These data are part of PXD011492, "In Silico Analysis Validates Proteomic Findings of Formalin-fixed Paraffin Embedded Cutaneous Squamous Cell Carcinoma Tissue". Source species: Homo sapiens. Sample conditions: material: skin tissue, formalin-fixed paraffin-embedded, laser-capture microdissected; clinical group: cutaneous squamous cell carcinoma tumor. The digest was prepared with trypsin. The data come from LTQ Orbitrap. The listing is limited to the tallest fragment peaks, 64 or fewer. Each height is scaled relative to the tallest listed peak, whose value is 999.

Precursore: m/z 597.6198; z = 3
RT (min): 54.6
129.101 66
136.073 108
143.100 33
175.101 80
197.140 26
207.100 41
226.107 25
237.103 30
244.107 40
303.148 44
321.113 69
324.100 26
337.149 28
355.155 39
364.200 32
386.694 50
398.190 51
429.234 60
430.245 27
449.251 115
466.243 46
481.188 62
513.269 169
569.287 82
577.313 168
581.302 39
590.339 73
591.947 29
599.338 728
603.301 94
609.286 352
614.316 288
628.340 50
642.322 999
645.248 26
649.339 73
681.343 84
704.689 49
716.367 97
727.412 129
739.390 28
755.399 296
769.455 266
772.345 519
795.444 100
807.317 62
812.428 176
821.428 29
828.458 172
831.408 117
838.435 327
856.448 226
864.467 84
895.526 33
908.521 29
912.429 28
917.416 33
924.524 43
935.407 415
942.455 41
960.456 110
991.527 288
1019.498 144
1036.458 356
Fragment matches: 129.101 [y1-H2O], 303.148 [internal-C[+57.0215]K[+14.0157]], 324.100 [internal-YC[+57.0215]], 449.251 [y3], 513.269 [b4], 591.947 [precursor-NH3 3+], 609.286 [y4], 642.322 [b5], 755.399 [b6], 772.345 [y5], 828.458 [a7], 838.435 [b7-H2O], 856.448 [b7], 935.407 [y6], 1019.498 [b8], 1036.458 [y7]
Proposed sequence: LRENELTYYC[+57.0215]C[+57.0215]K[+14.0157]K, 0.90
Mods: carbamidomethylation on C10, carbamidomethylation on C11 and methylation on K12; Chemical formula: C77H123N21O24S2; Explained intensity: 50%; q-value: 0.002; Source protein: CD59 glycoprotein (CD59, P13987); Residues: 79-91; Taxon: Homo sapiens; Observed mass: 1789.838 Da; Residues the ladder does not order: L1-N4, C11-K13